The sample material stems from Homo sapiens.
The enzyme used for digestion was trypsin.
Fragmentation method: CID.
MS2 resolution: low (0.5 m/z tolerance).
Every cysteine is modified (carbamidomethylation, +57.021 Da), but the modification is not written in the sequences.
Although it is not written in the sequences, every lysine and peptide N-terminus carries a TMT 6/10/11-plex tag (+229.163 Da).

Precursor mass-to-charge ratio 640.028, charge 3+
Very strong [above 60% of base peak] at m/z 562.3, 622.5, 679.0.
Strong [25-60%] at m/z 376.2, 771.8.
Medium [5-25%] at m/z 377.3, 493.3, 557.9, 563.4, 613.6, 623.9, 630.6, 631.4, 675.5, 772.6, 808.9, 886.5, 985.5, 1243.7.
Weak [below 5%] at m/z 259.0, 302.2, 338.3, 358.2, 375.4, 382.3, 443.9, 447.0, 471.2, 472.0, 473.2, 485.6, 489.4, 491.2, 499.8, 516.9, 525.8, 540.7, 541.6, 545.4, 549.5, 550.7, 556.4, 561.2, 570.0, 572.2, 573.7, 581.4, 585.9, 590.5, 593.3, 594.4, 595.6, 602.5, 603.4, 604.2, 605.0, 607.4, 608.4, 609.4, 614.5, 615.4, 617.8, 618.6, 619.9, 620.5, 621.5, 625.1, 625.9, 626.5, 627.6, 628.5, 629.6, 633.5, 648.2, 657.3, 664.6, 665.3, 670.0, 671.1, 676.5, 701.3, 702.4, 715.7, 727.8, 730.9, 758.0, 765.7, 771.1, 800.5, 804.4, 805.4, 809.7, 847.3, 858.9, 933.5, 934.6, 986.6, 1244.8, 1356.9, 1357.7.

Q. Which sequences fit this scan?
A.
- QLTEANVEEIWK: very high, 99%

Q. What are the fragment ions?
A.
- 376.2: y1
- 562.3: y2
- 675.5: y3
- 338.3: y3 2+
- 804.4: y4
- 933.5: y5
- 701.3: b4
- 886.5: b6
- 443.9: b6 2+
- 985.5: b7
- 493.3: b7 2+
- 557.9: b8 2+
- 1243.7: b9
- 622.5: b9 2+
- 679.0: b10 2+
- 771.8: b11 2+
- 670.0: b10-H2O 2+
- 377.3: y1 isotope
- 563.4: y2 isotope
- 676.5: y3 isotope
- 805.4: y4 isotope
- 934.6: y5 isotope
- 986.6: b7 isotope
- 1244.8: b9 isotope

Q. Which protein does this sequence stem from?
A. DEP domain-containing protein 1B (DEPDC1B, Q8WUY9), residues 176 to 187.

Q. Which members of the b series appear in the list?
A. b4, b6, b7, b8, b9, b10 and b11.

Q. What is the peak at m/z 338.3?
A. At m/z 338.3: y3 2+, corresponding to the last 3 residues (IWK), charge 2+.